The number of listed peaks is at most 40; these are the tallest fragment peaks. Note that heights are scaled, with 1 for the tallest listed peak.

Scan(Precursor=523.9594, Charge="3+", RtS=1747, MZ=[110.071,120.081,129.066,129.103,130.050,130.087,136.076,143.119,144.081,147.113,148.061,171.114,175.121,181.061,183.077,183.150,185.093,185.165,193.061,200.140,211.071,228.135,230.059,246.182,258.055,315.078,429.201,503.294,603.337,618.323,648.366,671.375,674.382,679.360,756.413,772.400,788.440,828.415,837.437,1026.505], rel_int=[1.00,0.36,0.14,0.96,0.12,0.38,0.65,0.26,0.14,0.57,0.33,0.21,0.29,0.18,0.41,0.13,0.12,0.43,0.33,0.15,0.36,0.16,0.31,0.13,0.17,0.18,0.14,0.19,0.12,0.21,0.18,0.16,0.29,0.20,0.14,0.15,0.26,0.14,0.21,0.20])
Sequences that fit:
- IVGAEHEVLAEFKK: weak, 60%
Peak labels:
  110.071 H immonium
  120.081 F immonium
  129.103 y1-H2O
  130.087 y1-NH3
  147.113 y1
  185.165 a2
  228.135 internal-VGA
  679.360 y12^2

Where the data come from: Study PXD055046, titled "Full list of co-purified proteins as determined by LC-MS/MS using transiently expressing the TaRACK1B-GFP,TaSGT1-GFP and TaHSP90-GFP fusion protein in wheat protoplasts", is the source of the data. Source organism: Triticum aestivum. The sample: material: protoplasts; genotype: transient expression of TaSGT1-GFP; treatment: bait TaSGT1-GFP; time: 16 h after transfection; extract: immunoprecipitation eluate. Digested with trypsin. Fragmentation technique: HCD.